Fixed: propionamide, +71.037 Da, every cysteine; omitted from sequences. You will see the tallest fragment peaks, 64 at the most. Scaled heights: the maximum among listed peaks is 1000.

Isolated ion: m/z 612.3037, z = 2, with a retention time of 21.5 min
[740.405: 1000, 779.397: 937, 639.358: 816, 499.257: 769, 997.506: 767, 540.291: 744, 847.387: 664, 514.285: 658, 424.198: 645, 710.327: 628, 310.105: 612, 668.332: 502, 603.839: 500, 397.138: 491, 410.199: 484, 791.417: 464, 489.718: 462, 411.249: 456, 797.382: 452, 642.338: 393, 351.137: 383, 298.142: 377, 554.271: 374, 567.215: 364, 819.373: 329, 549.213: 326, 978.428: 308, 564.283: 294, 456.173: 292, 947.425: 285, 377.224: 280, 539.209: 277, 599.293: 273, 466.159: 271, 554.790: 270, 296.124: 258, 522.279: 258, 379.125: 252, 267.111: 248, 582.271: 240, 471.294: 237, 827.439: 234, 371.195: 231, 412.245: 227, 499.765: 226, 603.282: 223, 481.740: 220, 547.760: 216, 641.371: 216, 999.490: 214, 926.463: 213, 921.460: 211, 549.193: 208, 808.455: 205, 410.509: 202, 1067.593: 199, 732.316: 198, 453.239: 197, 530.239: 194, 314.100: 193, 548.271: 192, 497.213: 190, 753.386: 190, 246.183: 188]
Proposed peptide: PEAFHQHMVK
Estimated confidence: 0.99
Elemental formula: C55H82N16O14S; Calculated monoisotopic mass: 1222.5917 Da; Mass error: +0.9 ppm; Intensity explained: 35%; Bond coverage: 7 of 9; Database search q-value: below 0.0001; Protein: NBAS subunit of NRZ tethering complex (NBAS, A2RRP1); Location: 1736-1745; Peptide ends: one end was not made by the enzyme; Order not shown by the fragments: P1-E2, V9-K10
Ion assignments:
246.183 → y2
298.142 → b3
377.224 → y3
424.198 → b7^2
489.718 → b8^2
499.257 → y8^2
514.285 → y4
530.239 → b9-18^2
554.271 → a5
582.271 → b5
642.338 → y5
710.327 → b6
779.397 → y6
847.387 → b7
926.463 → y7
978.428 → b8
997.506 → y8

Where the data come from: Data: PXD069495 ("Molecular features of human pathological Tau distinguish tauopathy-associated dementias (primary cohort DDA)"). Taxonomy: Homo sapiens. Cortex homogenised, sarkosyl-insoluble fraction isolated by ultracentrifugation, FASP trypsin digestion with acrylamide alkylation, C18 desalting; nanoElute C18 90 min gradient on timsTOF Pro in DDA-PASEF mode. The sample: material: cerebral cortex; clinical group: Alzheimer disease; extract: sarkosyl-insoluble fraction. Digestion of the proteins employed trypsin. What were the spectra measured on? timsTOF Pro.